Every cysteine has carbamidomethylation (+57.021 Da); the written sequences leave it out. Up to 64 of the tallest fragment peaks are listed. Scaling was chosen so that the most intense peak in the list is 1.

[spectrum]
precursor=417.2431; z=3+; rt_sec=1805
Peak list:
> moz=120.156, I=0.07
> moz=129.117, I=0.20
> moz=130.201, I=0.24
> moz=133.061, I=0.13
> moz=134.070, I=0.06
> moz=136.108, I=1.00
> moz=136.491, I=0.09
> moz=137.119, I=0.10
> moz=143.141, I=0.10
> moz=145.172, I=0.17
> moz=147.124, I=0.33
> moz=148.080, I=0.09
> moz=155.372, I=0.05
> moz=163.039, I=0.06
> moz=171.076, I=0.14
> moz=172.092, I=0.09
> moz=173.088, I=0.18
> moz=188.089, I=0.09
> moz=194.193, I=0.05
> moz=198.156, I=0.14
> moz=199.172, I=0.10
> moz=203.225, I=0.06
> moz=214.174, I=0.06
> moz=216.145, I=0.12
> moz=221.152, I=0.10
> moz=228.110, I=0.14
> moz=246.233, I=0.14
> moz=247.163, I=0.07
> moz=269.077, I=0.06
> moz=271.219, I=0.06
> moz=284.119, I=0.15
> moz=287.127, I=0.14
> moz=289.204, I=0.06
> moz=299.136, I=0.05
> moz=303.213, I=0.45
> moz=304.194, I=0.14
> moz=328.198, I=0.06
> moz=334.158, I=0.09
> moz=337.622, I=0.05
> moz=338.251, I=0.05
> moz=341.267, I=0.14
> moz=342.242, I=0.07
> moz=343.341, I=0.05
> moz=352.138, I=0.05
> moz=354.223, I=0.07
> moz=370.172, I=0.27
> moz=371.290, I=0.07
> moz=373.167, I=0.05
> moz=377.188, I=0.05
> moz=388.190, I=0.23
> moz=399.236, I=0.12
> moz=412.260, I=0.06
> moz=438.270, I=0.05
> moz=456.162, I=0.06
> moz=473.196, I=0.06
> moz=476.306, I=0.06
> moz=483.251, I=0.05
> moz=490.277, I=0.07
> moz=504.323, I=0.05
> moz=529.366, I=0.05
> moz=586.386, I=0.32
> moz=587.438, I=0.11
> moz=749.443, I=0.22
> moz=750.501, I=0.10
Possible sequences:
1. TANTIYGIIGVK: 99%
Modified residues: none
Formula: C57H96N14O17
Monoisotopic mass: 1248.7078 Da
Error: -0.3 ppm
Matched intensity: 24%
Backbone bonds with an ion: 7 of 11
Precursor neutral mass: 1248.707 Da
Order not shown by the fragments: T1-A2, G10-K12
Fragment assignments:
173.088: b2
287.127: b3
303.213: y3
370.172: b4-H2O
388.190: b4
483.251: b5-H2O
529.366: y5
586.386: y6
749.443: y7

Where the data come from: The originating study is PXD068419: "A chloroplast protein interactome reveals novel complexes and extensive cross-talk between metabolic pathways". Sample source (organism): Chlamydomonas reinhardtii. Conditions of this sample: material: cells; genotype: expressing Venus-3xFLAG-tagged chloroplast protein; treatment: anti-FLAG affinity purification; medium: TP medium, air bubbling, 150 umol photons m-2 s-1 light; extract: FLAG pull-down eluate, in-gel tryptic digest. Protein cleavage by trypsin. What were the spectra measured on? Orbitrap Fusion Lumos.